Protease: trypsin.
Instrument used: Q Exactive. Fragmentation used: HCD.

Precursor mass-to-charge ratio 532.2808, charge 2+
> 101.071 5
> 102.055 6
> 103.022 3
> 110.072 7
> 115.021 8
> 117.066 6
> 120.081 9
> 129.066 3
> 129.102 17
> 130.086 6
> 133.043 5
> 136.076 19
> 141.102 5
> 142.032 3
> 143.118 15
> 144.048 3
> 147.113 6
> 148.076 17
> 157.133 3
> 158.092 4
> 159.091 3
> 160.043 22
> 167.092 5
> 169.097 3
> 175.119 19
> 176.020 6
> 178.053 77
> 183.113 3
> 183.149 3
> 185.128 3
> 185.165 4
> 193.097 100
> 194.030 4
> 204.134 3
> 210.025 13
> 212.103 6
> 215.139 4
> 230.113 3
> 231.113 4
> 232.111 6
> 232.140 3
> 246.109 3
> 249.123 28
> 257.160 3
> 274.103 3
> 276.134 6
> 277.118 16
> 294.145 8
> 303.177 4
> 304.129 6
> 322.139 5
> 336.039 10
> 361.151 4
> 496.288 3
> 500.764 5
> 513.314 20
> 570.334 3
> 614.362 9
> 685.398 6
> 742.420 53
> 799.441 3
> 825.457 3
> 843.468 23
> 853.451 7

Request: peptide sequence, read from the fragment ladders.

The neutral mass of the precursor (m/z 532.2808, 2+) is 1062.547 Da.

y ions in order from the C-terminus, measured from water plus a proton (19.018):
y1 175.119: +156.101 = R
y2 232.140: +57.021 = G
y3 303.177: +71.037 = A
y5 513.314: +210.137 = a gap (could be L/I + P, in either order)
y6 614.362: +101.048 = T
y7 685.398: +71.036 = A
y8 742.420: +57.022 = G
y9 843.468: +101.048 = T
From the end of the y ladder to the whole peptide (MH+): 220.09 = Y with the terminal +57.02

Combined: (cam)-YTGAT[gap 210.137]AGR. These steps give only the mass of each gap.

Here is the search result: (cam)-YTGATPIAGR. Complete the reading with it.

PI weighs 210.137, for the gap of 210.137.
Calculated mass 1062.546 Da; observed 1062.547 Da.

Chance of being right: 85%
Fragment annotation: y1 (175.12); y2 (232.14); y3 (303.18); y5 (513.31); y5^2 (257.16); y6 (614.36); y7 (685.40); y8 (742.42); y9 (843.47); b2 (322.14); y1-NH3 (158.09); y5-NH3 (496.29); y9-H2O (825.46); b2-H2O (304.13); b3-H2O (361.15); a1 (193.10); a2 (294.15); internal-GA-CO (101.07); internal-GA (129.07); internal-IA-CO (157.13); internal-IA (185.13); internal-TGA-H2O (212.10); internal-TGA (230.11); immonium Y (136.08)